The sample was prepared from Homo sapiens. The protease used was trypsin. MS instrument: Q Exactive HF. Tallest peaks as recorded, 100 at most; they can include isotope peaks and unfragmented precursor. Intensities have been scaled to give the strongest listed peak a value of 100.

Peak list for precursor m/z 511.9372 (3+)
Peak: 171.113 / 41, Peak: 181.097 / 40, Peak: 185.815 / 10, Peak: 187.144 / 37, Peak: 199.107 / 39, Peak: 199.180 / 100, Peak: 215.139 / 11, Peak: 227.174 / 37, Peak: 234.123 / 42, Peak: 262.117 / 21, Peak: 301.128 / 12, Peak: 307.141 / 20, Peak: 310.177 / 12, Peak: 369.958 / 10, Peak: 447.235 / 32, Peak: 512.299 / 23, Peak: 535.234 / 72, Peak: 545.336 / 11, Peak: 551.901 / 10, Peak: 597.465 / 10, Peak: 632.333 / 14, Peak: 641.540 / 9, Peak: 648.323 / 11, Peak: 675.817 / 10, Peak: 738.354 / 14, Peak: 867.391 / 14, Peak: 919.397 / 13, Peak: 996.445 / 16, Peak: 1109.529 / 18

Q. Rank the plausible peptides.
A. IIPTLEEYQHYK (high, 99%)

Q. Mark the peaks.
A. 199.180 a2 | 227.174 b2 | 447.235 y3 | 1109.529 y8 | 996.445 y7 | 738.354 y5 | 867.391 y6 | 310.177 y2

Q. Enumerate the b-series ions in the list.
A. b2.

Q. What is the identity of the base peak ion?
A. The m/z 199.180 peak is a2, meaning the first 2 residues (II), charge 1+, minus CO.